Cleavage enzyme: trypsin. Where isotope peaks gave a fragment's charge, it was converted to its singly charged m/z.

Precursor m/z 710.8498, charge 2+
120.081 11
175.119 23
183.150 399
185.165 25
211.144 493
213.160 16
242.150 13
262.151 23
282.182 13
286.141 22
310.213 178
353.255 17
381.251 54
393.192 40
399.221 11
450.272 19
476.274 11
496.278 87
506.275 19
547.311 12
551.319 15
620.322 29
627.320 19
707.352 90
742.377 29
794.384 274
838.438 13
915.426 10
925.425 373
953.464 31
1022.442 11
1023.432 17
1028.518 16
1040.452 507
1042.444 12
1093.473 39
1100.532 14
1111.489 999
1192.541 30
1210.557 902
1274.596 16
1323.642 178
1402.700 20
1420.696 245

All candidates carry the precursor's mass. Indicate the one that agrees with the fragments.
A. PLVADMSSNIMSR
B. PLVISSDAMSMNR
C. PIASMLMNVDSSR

A fits best.

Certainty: secure
Fragment assignments: 175.119 -> y(1), 262.151 -> y(2), 393.192 -> y(3), 506.275 -> y(4), 620.322 -> y(5), 707.352 -> y(6), 794.384 -> y(7), 925.425 -> y(8), 1040.452 -> y(9), 1111.489 -> y(10), 1210.557 -> y(11), 1323.642 -> y(12), 211.144 -> b(2), 310.213 -> b(3), 381.251 -> b(4), 496.278 -> b(5), 627.320 -> b(6), 915.426 -> b(9), 1028.518 -> b(10), 1022.442 -> y(9)-H2O, 1023.432 -> y(9)-NH3, 1093.473 -> y(10)-H2O, 1192.541 -> y(11)-H2O, 183.150 -> a(2), 353.255 -> a(4), 1420.696 -> prec, 185.165 -> int LV-CO, 213.160 -> int LV, 286.141 -> int VAD